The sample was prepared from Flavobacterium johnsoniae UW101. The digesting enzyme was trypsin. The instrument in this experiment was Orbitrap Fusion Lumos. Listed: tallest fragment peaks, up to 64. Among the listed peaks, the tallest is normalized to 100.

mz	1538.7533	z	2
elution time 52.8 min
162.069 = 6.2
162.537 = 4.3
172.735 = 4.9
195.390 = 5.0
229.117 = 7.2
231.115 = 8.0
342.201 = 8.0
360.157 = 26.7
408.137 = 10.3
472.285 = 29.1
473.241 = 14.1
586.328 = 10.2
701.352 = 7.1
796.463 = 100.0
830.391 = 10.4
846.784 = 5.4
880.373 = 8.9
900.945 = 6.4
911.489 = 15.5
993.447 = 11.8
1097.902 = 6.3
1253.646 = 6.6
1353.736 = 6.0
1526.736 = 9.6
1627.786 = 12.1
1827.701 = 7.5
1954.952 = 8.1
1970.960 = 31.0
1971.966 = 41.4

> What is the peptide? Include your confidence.
MVELLDEYIPFVTGSEINDDPLNPISR (99%)

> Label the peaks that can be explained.
| m/z | ion |
|---|---|
| 229.117 | int VE |
| 231.115 | b(2) |
| 342.201 | int VEL |
| 360.157 | b(3) |
| 408.137 | int DEY |
| 472.285 | y(4) |
| 473.241 | b(4) |
| 586.328 | b(5) |
| 701.352 | b(6) |
| 796.463 | y(7) |
| 830.391 | b(7) |
| 911.489 | y(8) |
| 993.447 | b(8) |
| 1253.646 | y(11) |
| 1526.736 | y(14) |
| 1627.786 | y(15) |
| 1970.960 | y(18) |
| 1971.966 | y(18) isotope |

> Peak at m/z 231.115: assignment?
The peak at m/z 231.115 is the ion b(2), which here means the first 2 residues (MV), charge 1+.

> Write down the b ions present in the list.
b2, b3, b4, b5, b6, b7 and b8.

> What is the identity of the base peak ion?
m/z 796.463: y(7), the last 7 residues (PLNPISR), charge 1+.

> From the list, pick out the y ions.
y4, y7, y8, y11, y14, y15 and y18.